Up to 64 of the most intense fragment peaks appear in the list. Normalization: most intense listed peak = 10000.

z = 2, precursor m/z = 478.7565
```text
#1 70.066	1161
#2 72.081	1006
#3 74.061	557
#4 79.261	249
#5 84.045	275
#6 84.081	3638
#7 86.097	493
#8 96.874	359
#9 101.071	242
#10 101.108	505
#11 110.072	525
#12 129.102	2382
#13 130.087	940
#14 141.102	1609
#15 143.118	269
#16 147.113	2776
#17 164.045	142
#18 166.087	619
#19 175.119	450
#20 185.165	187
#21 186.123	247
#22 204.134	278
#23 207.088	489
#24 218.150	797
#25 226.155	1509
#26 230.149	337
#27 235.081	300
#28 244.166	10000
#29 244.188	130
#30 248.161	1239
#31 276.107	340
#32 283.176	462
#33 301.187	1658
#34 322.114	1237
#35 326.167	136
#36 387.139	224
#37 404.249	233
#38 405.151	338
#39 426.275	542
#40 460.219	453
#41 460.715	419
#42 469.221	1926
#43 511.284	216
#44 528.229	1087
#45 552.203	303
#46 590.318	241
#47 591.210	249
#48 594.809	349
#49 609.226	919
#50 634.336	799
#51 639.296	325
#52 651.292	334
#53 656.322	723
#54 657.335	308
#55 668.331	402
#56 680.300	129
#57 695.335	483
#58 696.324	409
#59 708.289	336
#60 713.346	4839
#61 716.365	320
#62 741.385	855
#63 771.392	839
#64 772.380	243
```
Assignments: 147.113 y1 +K, 244.166 y2 +P, 771.392 y7, 283.176 b2 +K[Carbamidomethyl]P, 511.284 b4 +DL, 713.346 b6 +SD, 129.102 y1-H2O, 130.087 y1-NH3, 226.155 y2-H2O, 656.322 y6-H2O, 695.335 b6-H2O, 696.324 b6-NH3, 528.229 int PDLSD, 70.066 imm. P, 84.081 imm. K-NH3, 86.097 imm. L/I, 101.108 imm. K
Leading candidate: K[Carbamidomethyl]PDLSDPK [80%]; or [Carbamidomethyl]-KPDLSDPK [10%]

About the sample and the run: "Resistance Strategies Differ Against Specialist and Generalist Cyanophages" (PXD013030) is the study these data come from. Recorded for this sample: organism: Synechococcus; treatment: cyanophage infection. Digestion: trypsin. Acquired on Q Exactive with HCD.